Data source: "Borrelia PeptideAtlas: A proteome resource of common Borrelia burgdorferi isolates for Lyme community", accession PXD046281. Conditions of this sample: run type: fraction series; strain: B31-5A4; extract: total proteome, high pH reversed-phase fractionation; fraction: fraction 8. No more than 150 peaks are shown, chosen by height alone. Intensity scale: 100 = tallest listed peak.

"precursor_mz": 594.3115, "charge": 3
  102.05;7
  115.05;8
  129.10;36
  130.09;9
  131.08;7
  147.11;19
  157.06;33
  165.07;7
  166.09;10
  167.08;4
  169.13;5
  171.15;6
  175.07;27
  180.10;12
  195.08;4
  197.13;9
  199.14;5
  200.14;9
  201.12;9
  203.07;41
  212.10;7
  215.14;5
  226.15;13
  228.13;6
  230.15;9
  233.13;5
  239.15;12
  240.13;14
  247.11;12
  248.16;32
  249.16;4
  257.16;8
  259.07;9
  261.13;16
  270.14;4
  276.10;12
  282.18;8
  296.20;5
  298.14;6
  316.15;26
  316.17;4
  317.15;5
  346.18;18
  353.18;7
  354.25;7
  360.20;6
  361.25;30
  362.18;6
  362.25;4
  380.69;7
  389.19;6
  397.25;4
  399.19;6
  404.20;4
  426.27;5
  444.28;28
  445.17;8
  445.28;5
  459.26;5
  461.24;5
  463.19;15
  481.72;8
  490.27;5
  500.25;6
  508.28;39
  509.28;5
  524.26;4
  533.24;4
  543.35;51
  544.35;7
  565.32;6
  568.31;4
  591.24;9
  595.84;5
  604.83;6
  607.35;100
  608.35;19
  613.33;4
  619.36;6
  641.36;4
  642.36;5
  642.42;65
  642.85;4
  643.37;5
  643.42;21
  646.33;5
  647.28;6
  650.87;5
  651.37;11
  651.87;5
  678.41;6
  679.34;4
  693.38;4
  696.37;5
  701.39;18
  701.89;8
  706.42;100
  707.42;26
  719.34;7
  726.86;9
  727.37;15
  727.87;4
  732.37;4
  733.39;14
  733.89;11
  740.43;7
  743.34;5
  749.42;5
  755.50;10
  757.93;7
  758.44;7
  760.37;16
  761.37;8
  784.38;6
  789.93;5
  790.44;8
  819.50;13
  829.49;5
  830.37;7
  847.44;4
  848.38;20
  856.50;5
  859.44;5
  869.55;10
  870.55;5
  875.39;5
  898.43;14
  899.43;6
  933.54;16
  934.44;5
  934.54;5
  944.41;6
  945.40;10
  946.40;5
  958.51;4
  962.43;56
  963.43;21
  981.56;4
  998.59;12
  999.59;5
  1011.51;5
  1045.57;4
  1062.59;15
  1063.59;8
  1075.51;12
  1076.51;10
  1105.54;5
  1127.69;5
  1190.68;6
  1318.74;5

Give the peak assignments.
ion	m/z
y1	147.11
y2	248.16
y3	361.25
y4	508.28
y5	607.35
y6	706.42
y7	819.50
y8	933.54
y9	1062.59
y10	1190.68
y11	1318.74
y12++	733.39
y13++	789.93
b2	203.07
b3	316.15
b4	463.19
b5	591.24
b6	719.34
b7	848.38
b8	962.43
b8++	481.72
b9	1075.51
y1-H2O	129.10
y1-NH3	130.09
y2-H2O	230.15
y4-CH4SO	444.28
y4-H2O	490.27
y5-CH4SO	543.35
y6-CH4SO	642.42
y7-CH4SO	755.50
y8-CH4SO	869.55
y9-CH4SO	998.59
y11-H2O++	650.87
y11-NH3++	651.37
y12-CH4SO++	701.39
y13-CH4SO++	757.93
b3-H2O	298.14
b4-CH4SO	399.19
b4-H2O	445.17
b7-CH4SO	784.38
b7-H2O	830.37
b8-CH4SO	898.43
b8-H2O	944.41
b8-NH3	945.40
b9-CH4SO	1011.51
a2	175.07
a8	934.44
internal-VV-CO	171.15
internal-LT-H2O	197.13
internal-VV	199.14
internal-NI-CO	200.14
internal-LT	215.14
internal-NI	228.13
internal-LM(ox)-CO	233.13
internal-VM(ox)	247.11
internal-QK	257.16
internal-LM(ox)	261.13
internal-M(ox)Q	276.10
internal-VVM(ox)	346.18
internal-VM(ox)L	360.20
internal-M(ox)LT	362.18
internal-LM(ox)Q	389.19
internal-M(ox)QK	404.20
internal-NIVV	426.27
internal-IVVM(ox)	459.26
internal-VM(ox)LT	461.24
internal-QKEN	500.25
internal-M(ox)QKE	533.24
E immonium	102.05
y2 isotope	249.16
b3 isotope	317.15
y3 isotope	362.25
y4-CH4SO isotope	445.28
y4 isotope	509.28
y5-CH4SO isotope	544.35
y5 isotope	608.35
y6-CH4SO isotope	643.42
y11-NH3++ isotope	651.87
y12-CH4SO++ isotope	701.89
y6 isotope	707.42
y12++ isotope	733.89
y13-CH4SO++ isotope	758.44
y13++ isotope	790.44
y8-CH4SO isotope	870.55
b8-CH4SO isotope	899.43
y8 isotope	934.54
b8-NH3 isotope	946.40
b8 isotope	963.43
y9-CH4SO isotope	999.59
y9 isotope	1063.59
b9 isotope	1076.51

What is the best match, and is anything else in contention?
SDLM(ox)QKENIVVM(ox)LTK
Posterior probability: 99%
Next best: none in contention

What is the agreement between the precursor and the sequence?
m/z calculated: 594.3110. Resulting error: +0.9 ppm.

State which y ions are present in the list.
y1, y2, y3, y4, y5, y6, y7, y8, y9, y10, y11, y12 and y13.